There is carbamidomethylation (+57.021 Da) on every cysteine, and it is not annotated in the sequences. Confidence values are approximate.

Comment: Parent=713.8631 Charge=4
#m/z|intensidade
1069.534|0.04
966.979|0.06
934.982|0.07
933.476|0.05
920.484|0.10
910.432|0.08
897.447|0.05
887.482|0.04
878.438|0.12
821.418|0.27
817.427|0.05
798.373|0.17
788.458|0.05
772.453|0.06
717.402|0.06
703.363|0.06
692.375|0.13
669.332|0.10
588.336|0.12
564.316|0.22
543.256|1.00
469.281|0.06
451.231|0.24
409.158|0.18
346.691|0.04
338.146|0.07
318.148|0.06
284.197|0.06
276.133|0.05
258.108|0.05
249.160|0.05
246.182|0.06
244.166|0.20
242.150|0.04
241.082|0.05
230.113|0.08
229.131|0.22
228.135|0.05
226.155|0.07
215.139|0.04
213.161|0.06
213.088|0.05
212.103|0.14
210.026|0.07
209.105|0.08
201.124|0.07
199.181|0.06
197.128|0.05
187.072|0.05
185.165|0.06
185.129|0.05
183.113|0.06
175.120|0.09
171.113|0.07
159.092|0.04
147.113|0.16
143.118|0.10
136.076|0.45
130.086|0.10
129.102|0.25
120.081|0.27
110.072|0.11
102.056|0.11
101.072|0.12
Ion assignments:
* 147.11 = y1
* 244.17 = y2
* 469.28 = y5
* 772.45 = y7
* 887.48 = y8
* 910.43 = y16²⁺
* 966.98 = y17²⁺
* 209.11 = b2
* 338.15 = b3
* 451.23 = b4
* 564.32 = b5
* 692.38 = b6
* 346.69 = b6²⁺
* 821.42 = b7
* 920.48 = b8
* 129.10 = y1-H2O
* 130.09 = y1-NH3
* 226.16 = y2-H2O
* 878.44 = y16-CH4SO²⁺
* 934.98 = y17-CH4SO²⁺
* 101.07 = Q immonium
* 102.06 = E immonium
* 110.07 = H immonium
* 120.08 = F immonium
Potential peptides: {"HAEILQEVLGEVM(ox)EENKDRFPGAPK": "99%"}
Formula: C124H198N34O41S
Share of listed intensity explained: 42%
Protein match: Adenylate kinase 9 (AK9, Q5TCS8)
Taxon: Homo sapiens
Observed mass: 2851.423 Da

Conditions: Organism(s): Homo sapiens. The sample: material: ejaculated spermatozoa. Cleavage enzyme: trypsin. Acquired with HCD fragmentation.